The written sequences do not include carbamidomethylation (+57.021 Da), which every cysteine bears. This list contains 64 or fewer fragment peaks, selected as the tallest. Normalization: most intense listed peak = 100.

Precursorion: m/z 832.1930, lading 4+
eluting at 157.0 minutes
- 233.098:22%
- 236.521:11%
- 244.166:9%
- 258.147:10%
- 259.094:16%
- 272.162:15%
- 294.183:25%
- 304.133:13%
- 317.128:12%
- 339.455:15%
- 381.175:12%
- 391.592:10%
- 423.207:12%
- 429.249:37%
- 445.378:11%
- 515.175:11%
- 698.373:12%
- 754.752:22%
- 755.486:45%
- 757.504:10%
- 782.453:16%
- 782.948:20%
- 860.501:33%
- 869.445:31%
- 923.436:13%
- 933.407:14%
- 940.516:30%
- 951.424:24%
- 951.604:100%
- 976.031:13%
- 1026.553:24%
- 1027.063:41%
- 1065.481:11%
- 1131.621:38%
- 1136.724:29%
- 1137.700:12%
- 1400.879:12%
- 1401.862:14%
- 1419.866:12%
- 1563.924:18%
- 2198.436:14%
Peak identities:
755.486  y7
951.604  y9
1136.724  y11
782.453  y14++
860.501  y16++
940.516  y17++
976.031  y18++
1026.553  y19++
1131.621  y21++
754.752  y21+++
233.098  b2
304.133  b3
951.424  b8
933.407  b8-H2O
259.094  internal-EE
294.183  internal-PVP
317.128  internal-CGV
1027.063  y19++ 13C
Best match: TMAFLEEELPITACGVYTYGKPVPGLVTLR
Estimated confidence: fairly confident, 90%
Mods: only the fixed ones; Precursor error: +8.7 ppm; Bonds covered: 12 of 29; Protein match: Pregnancy zone protein (Pzp, Q61838); Species: Mus musculus

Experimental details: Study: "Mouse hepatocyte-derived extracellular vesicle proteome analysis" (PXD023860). In terms of species, the sample is from Mus musculus. The sample: strain: AML12; material: extracellular vesicles from hepatocyte conditioned medium; genotype: wild type; medium: serum-free medium; time: 48 h conditioning; extract: ultracentrifugation EV pellet. Enzymatic digestion was performed using trypsin. Instrument | Q Exactive.